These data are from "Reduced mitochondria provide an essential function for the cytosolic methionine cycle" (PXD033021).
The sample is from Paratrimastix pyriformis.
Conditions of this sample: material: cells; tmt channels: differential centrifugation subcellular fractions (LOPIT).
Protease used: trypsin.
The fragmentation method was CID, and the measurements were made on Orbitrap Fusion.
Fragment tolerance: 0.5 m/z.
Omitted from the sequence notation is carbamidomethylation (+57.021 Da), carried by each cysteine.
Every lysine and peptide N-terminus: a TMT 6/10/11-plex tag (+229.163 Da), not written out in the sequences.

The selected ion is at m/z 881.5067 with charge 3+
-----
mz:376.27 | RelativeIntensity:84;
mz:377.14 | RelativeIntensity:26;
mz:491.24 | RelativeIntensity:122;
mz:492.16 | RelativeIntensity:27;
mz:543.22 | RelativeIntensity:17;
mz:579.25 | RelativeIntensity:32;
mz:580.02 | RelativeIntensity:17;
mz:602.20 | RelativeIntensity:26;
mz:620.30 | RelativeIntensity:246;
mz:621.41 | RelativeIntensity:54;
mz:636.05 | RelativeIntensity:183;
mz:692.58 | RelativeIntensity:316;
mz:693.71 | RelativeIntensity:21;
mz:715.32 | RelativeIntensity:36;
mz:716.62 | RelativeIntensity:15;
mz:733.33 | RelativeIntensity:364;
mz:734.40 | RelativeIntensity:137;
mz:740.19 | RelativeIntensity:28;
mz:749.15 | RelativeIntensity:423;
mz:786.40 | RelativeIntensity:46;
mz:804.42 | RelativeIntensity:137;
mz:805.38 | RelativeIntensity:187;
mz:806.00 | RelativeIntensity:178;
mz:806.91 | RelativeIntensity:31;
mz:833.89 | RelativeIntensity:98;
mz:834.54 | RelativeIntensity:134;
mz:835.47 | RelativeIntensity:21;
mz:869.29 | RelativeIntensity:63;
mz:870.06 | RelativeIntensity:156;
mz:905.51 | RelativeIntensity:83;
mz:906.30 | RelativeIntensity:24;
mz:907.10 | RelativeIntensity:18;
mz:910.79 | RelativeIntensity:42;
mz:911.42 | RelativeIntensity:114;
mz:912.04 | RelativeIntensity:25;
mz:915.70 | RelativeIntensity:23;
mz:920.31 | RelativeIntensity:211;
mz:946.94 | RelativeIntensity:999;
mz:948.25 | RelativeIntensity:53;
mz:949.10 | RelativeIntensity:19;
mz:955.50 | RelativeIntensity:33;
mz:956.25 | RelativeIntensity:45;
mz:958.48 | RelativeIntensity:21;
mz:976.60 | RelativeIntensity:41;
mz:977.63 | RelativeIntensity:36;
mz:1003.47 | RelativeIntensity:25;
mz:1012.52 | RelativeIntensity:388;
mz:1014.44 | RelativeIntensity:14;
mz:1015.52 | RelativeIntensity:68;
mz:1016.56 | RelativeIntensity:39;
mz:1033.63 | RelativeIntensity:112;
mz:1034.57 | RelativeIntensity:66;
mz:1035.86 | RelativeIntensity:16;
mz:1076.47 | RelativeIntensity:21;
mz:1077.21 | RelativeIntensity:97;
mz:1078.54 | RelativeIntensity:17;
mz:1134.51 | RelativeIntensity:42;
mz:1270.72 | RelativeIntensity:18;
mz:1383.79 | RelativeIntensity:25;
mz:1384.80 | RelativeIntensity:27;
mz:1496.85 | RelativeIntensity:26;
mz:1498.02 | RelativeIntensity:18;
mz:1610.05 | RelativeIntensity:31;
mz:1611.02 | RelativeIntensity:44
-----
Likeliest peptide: LSNEIEQNLLLLGATAIEDK
Conf.: very high, 99%
Alternative assignments: none close
Mass error: +1.5 ppm | Share of listed intensity explained: 75% | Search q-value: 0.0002 | Organism: Paratrimastix pyriformis | Residues the ladder does not order: L1-L9
Identified fragments: 376.27 is y1+; 491.24 is y2+; 620.30 is y3+; 733.33 is y4+; 804.42 is y5+; 905.51 is y6+; 1033.63 is y8+; 1270.72 is b9+; 636.05 is b9++; 1383.79 is b10+; 692.58 is b10++; 1496.85 is b11+; 749.15 is b11++; 1610.05 is b12+; 805.38 is b12++; 833.89 is b13++; 955.50 is b16++; 1012.52 is b17++; 602.20 is y3-H2O+; 715.32 is y4-H2O+; 958.48 is y7-H2O+; 911.42 is b15-H2O++ or b15-NH3++; 920.31 is b15++ or y15-H2O++; 946.94 is b16-H2O++ or b16-NH3++; 377.14 is y1+ iso1; 492.16 is y2+ iso1; 734.40 is y4+ iso1; 1034.57 is y8+ iso1; 1384.80 is b10+ iso1; 1498.02 is b11+ iso1